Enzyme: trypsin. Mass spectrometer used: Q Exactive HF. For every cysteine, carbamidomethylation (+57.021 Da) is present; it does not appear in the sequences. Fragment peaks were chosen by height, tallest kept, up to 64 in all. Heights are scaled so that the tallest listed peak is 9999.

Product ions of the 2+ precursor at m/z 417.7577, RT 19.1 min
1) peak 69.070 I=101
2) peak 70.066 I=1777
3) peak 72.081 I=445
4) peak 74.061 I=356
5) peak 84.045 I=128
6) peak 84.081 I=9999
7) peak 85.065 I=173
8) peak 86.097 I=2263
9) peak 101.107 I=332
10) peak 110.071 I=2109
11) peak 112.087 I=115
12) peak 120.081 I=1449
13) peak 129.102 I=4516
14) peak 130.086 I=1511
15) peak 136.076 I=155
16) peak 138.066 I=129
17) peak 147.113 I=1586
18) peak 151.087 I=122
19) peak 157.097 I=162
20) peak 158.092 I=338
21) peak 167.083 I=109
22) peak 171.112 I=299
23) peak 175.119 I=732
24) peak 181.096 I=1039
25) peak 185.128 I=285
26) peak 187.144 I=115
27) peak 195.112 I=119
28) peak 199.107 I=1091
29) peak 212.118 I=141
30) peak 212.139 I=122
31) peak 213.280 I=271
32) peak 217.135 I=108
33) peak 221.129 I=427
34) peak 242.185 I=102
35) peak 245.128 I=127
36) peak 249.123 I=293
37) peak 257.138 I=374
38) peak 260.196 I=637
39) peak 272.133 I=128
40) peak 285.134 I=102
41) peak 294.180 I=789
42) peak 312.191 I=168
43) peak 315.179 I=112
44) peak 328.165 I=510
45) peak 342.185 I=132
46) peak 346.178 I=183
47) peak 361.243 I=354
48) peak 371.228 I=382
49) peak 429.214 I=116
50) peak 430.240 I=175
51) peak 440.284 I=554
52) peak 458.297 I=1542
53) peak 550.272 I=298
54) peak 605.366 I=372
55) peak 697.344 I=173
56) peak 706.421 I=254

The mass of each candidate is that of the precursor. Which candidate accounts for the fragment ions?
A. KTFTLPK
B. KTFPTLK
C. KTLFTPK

Answer: B
The b and y ions that match come to 4 for A, 6 for B and 3 for C.

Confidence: 99%
Peak identities:
mz,ion
147.113,y1
260.196,y2
361.243,y3
458.297,y4
605.366,y5
706.421,y6
129.102,y1-H2O
130.086,y1-NH3
242.185,y2-H2O
440.284,y4-H2O
294.180,y5-H2O^2
212.139,b2-H2O
101.107,a1
312.191,int. PTL
328.165,int. TFP-H2O
346.178,int. TFP
70.066,P immonium
74.061,T immonium
84.081,K-NH3 immonium
86.097,L/I immonium
120.081,F immonium